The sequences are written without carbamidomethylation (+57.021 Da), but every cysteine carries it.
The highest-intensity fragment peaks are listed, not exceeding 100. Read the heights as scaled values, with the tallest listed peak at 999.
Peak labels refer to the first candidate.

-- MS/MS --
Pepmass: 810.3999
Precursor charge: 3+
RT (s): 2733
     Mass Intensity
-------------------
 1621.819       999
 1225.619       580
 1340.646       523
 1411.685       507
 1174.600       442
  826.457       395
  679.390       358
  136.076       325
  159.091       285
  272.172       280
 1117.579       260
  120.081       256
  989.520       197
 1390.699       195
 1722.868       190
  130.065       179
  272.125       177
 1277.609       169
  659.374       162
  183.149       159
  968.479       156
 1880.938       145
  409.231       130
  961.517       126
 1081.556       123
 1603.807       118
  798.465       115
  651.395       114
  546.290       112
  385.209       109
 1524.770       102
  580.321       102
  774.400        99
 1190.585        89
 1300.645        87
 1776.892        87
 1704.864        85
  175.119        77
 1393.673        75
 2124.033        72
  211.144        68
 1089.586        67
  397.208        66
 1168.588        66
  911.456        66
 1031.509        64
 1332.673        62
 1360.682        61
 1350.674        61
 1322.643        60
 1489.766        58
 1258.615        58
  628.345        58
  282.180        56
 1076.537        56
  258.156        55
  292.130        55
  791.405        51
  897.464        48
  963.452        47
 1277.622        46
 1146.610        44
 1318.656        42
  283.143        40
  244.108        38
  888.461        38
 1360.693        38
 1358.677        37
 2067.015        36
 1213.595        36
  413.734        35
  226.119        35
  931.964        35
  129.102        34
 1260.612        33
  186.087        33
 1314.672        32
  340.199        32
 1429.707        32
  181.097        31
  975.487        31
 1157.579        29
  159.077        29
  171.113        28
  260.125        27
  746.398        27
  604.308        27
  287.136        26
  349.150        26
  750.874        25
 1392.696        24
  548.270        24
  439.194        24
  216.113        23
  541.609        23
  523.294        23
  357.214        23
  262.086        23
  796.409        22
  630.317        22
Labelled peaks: y1 +R (175.119); y2 +P (272.172); y3 +H (409.231); y11 (1350.674); b4 (397.208); b13^2+ (604.308); b15 +AD (1393.673); y11-H2O (1332.673); b13-NH3 (1190.585)
Putative peptide: PAEVTSHAASGAKADQEEQIHPR (confidence 0.45)
Observed mass: 2428.178 Da

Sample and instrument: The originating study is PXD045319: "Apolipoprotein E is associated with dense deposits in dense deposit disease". The sample derives from Homo sapiens. The study compares the glomerular proteome of two forms of C3 glomerulopathy, dense deposit disease and C3 glomerulonephritis, to explain why deposits appear dense only in dense deposit disease. Glomeruli were laser-microdissected from kidney biopsies of patient cases and controls and analysed by label-free LC-MS/MS. Enzyme used for proteolysis: trypsin.